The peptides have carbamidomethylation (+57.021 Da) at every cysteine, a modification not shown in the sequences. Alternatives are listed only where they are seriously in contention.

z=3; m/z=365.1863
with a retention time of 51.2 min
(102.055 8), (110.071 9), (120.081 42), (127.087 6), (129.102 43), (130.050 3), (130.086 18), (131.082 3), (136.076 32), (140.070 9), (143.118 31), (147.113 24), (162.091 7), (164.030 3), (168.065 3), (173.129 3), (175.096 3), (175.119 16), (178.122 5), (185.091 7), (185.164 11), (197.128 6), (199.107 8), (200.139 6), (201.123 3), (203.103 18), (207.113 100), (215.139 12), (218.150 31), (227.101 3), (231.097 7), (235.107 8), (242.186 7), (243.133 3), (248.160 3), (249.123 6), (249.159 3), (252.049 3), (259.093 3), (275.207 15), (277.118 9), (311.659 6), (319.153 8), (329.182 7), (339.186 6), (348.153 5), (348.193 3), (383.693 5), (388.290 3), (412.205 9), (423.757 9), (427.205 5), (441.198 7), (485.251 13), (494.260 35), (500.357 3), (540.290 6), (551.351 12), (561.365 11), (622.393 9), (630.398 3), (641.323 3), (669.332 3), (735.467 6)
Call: VLSDGHFYR
Est. probability: 70%
Also possible: none
Matched peaks: {"H immonium": 110.071, "F immonium": 120.081, "Y immonium": 136.076, "y1": 175.119, "a2": 185.164, "y4++": 311.659, "y7++": 441.198, "y3": 485.251}

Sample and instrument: Protein digestion was performed with trypsin. MS instrument: Q Exactive HF | fragmentation: HCD.